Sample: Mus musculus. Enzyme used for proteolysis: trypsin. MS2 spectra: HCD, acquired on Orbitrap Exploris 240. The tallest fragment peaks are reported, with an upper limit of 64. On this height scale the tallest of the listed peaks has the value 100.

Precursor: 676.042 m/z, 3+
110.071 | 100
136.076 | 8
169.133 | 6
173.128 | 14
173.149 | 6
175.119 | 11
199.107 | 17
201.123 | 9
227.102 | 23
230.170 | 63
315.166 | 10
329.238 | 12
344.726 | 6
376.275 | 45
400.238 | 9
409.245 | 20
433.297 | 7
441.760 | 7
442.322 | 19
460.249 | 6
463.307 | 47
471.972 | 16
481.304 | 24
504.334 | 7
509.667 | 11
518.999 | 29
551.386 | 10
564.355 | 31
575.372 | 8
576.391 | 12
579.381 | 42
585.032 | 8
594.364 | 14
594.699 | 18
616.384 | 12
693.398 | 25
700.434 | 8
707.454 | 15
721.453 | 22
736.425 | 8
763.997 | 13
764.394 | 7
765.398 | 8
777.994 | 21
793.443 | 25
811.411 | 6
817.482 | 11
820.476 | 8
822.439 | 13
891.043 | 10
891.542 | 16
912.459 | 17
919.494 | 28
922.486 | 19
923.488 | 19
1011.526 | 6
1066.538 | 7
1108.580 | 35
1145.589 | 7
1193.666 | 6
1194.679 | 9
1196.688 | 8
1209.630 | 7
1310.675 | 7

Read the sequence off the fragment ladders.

Converting the precursor at m/z 676.042 (3+) to neutral mass gives 2025.104 Da.

For the y series, read from the C-terminus and start from water plus a proton (19.018):
y1 175.119: +156.101 = R
y ion 811.411: +636.292 = an unread stretch
y ion 912.459: +101.048 = T
y ion 1011.526: +99.067 = V
y ion 1108.580: +97.054 = P
y ion 1209.630: +101.050 = T
y ion 1310.675: +101.045 = T
Last y ion to whole peptide (MH+): 715.44 = an unread stretch

In the b series, reading runs from the N-terminus and begins at a proton (1.007):
b1 329.238: +328.231 = V with the terminal +229.16
b2 442.322: +113.084 = L/I
b3 579.381: +137.059 = H
b5 817.482: +238.101 = a gap (could be H + T, in either order)

Given the precursor mass, the b ion at 579.381 and the y ion at 1310.675 break bonds that are 137.06 apart: H

Result: (tmt)-VLHHTTPVT[636.292 Da]R, incomplete where a mass is shown. I and L are not distinguished.

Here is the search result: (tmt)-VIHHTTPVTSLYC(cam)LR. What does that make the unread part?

The gap of 636.292 is SLYC(cam)L, calculated 636.294.
Calculated mass 2025.103 Da; observed 2025.104 Da.

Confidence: confident, 99%
Peak identities: 110.071 (H immonium), 136.076 (Y immonium), 175.119 (y1), 230.170 (cleaved tag), 329.238 (b1), 400.238 (b5-H2O++), 409.245 (b5++), 442.322 (b2), 551.386 (a3), 579.381 (b3), 811.411 (y6), 817.482 (b5), 912.459 (y7), 1011.526 (y8), 1108.580 (y9), 1209.630 (y10), 1310.675 (y11)